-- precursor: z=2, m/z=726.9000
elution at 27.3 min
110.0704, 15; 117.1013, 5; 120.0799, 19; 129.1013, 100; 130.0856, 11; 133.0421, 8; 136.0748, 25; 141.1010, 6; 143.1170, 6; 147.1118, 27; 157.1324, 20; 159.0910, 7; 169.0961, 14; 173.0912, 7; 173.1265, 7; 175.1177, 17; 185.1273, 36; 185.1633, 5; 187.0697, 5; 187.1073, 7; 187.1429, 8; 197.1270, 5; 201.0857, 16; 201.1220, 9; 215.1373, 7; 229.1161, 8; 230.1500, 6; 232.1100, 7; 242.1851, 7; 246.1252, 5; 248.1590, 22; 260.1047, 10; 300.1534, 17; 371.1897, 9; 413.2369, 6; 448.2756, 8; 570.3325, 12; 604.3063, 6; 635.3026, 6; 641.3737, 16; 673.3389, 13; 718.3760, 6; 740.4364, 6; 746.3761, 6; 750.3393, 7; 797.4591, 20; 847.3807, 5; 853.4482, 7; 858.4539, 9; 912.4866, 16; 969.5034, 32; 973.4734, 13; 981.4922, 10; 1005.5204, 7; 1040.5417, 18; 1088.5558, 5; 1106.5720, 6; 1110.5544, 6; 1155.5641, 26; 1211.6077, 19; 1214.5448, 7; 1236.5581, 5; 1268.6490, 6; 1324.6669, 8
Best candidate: IAIDAGN[Deamidated]GVAGPVAAR (very likely)
PTMs: deamidation on N7
Error: +8.4 ppm
Matched intensity: 33%
Cleavages seen: 10 of 15
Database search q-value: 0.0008
Measured neutral mass: 1451.785 Da
Order taken from the database: I1-A2, G11-A15
Fragment ions:
| m/z | ion |
|---|---|
| 157.1324 | a2 |
| 175.1177 | y1 |
| 185.1273 | b2 |
| 300.1534 | int AID |
| 371.1897 | int AIDA |
| 413.2369 | b4 |
| 570.3325 | y6 |
| 641.3737 | y7 |
| 718.3760 | parent-NH3^2+ |
| 740.4364 | y8 |
| 797.4591 | y9 |
| 912.4866 | y10 |
| 969.5034 | y11 |
| 1040.5417 | y12 |
| 1155.5641 | y13 |
| 1268.6490 | y14 |

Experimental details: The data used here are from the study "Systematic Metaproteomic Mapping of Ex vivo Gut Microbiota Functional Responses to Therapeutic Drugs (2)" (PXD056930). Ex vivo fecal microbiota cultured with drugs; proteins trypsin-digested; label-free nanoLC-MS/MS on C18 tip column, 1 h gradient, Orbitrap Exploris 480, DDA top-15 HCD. Conditions of this sample: organism: human gut metagenome; material: feces (ex vivo cultured gut microbiota). enzyme=trypsin. Data were collected with HCD fragmentation on Orbitrap Exploris 480.